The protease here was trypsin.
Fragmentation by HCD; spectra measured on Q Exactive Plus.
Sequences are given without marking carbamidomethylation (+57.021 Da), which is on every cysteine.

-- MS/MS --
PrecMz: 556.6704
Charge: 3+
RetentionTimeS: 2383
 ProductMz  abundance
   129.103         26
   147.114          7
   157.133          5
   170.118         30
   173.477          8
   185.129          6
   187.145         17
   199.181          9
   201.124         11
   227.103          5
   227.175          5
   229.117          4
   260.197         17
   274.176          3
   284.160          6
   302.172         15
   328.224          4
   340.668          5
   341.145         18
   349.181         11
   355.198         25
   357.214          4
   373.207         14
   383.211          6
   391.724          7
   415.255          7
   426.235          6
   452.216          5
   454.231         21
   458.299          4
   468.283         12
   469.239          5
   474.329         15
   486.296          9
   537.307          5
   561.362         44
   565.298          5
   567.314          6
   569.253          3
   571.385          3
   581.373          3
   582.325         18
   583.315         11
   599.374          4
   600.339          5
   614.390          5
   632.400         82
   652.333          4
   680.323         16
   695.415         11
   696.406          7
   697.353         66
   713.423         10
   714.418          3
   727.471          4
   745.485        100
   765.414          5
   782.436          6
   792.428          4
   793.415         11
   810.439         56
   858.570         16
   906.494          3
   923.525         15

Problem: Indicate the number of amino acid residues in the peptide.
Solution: Residue count: 14.

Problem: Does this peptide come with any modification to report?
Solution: Yes, report hydroxyisobutyrylation on K12.

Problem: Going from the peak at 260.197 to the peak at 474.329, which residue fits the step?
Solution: Here the gap is 214.132, a match for lysine (K) with hydroxyisobutyrylation with its residue mass of 214.132.

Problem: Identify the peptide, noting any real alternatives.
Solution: DLKPENLLLASK(hib)LK (probable)

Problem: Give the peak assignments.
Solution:
y1-H2O: 129.103
y1: 147.114
LA-CO internal: 157.133
LA internal: 185.129
LL-CO internal: 199.181
a2: 201.124
PE internal: 227.103
LL internal: 227.175
b2: 229.117
y2: 260.197
SK(hib)-CO internal: 274.176
SK(hib)-H2O internal: 284.160
SK(hib) internal: 302.172
K(hib)L internal: 328.224
b6-NH3^2+: 340.668
PEN internal: 341.145
b6^2+: 349.181
KPE internal: 355.198
b3: 357.214
ASK(hib) internal: 373.207
SK(hib)L internal: 415.255
PENL internal: 454.231
LKPE internal: 468.283
KPEN internal: 469.239
y3: 474.329
LASK(hib) internal: 486.296
y4: 561.362
b5-H2O: 565.298
PENLL internal: 567.314
b5: 583.315
y5-H2O: 614.390
y5: 632.400
b6-NH3: 680.323
b6: 697.353
y6-H2O: 727.471
y6: 745.485
b7-H2O: 792.428
b7-NH3: 793.415
b7: 810.439
y7: 858.570
b8-NH3: 906.494
b8: 923.525

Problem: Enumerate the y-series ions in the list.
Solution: y1, y2, y3, y4, y5, y6 and y7.

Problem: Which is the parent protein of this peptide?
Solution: Calcium/calmodulin-dependent protein kinase type II subunit alpha (Camk2a, P11798), residues 135 to 148.

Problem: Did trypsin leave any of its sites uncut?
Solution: Zero.